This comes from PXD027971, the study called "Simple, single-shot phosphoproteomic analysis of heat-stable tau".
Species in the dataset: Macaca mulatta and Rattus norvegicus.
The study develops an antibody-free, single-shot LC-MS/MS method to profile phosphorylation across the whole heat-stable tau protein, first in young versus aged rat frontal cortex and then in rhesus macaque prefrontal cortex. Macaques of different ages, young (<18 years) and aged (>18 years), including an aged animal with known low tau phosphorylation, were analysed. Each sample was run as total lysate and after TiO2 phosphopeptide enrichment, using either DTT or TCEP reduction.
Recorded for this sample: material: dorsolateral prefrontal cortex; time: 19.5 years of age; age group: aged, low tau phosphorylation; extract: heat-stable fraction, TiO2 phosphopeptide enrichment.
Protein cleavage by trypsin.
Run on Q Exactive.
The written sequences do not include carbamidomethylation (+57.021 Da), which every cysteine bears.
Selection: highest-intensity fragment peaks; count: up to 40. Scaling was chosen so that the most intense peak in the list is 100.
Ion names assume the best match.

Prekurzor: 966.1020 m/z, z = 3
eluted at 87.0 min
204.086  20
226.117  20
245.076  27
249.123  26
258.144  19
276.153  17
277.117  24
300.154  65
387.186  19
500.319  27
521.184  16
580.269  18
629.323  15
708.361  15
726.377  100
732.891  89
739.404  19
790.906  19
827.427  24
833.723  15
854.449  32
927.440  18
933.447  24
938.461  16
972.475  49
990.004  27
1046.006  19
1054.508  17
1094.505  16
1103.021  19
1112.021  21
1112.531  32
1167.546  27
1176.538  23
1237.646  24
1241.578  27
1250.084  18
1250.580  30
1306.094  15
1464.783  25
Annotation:
int(PQ) 226.117
int(ED) 245.076
int(EF-28) 249.123
y2-18 258.144
y2 276.153
int(EF) 277.117
b3 300.154
y3-17 387.186
int(EFED) 521.184
int(PPQQE) 580.269
y5 629.323
y6-18 708.361
y6 726.377
y13(2+) 732.891
y7 827.427
y15(2+) 854.449
precursor-98(3+) 933.447
y8-18 938.461
y18-98(2+) 990.004
y19-98(2+) 1054.508
y19-18(2+) 1094.505
y20-98(2+) 1112.021
y20-98(2+) isotope 1112.531
y21-98(2+) 1176.538
y11 1237.646
y22-98(2+) 1250.084
y22-98(2+) isotope 1250.580
y13 1464.783
Leading candidate: GIEFEDES[Phospho]SDKDARPALETPPQQEK, 0.55 or GIEFEDESS[Phospho]DKDARPALETPPQQEK, 0.45
Positional isomers that this scan does not fully resolve.
From protein: Family with sequence similarity 169 member A (FAM169A, G7MUR4) | Protein positions: 391-415 | Protein's organism: Macaca mulatta